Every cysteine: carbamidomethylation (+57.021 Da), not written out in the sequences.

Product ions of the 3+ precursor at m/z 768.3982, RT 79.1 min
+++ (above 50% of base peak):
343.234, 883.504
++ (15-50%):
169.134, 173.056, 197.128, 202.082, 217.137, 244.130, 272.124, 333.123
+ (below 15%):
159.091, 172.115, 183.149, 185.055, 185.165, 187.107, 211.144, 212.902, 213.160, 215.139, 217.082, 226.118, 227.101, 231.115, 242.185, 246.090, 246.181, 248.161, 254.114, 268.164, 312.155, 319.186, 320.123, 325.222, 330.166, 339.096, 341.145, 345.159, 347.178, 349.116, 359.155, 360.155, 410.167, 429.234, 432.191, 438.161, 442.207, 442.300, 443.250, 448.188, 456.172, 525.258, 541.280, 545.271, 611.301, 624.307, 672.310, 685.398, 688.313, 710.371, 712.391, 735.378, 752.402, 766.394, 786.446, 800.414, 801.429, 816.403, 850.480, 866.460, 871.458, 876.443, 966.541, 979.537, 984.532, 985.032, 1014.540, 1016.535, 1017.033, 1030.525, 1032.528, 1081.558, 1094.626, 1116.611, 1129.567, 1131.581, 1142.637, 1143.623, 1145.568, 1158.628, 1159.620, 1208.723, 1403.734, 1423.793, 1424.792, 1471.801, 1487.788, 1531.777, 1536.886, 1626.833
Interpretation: DGVSNMVISEIKM(+15.99)PTGWVPVK, probability 55% or DGVSNM(+15.99)VISEIKMPTGWVPVK, probability 45%
Protein match: Uncharacterized protein (DPMN_108189, A0A9D4QKP6)
Protein positions: 733-753
Species: Dreissena polymorpha
Assigned peaks, assuming the first:
- y3, 343.234
- y8, 883.504
- int. SNM, 333.123
- b2, 173.056
- b3, 272.124
- a3, 244.130
- y8-NH3, 866.460
- int. PTGWV, 541.280
- y9-CH4SO, 966.541
- int. ISE, 330.166
- int. VSNM, 432.191
- y4, 442.300
- y2, 246.181
- b5-NH3, 456.172
- int. NMV, 345.159
- int. ISE-H2O, 312.155
- y9, 1030.525
- b8, 816.403
- y10, 1158.628
- b4-H2O, 341.145
- int. PTGW, 442.207
- y3-H2O, 325.222
- y7, 786.446
- y6, 685.398
- int. VISE, 429.234
- b11, 1145.568
- immonium W, 159.091
- y13-CH4SO isotope, 1424.792
- y13-CH4SO, 1423.793
- y18-CH4SO++, 984.532
- b4, 359.155
- y13, 1487.788
- y15++, 850.480
- y18++, 1016.535
- b3-H2O, 254.114
- y14-CH4SO, 1536.886
- int. ISEI, 443.250

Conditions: Species sampled: Dreissena polymorpha. Protein cleavage by trypsin. Spectrometer: Q Exactive HF.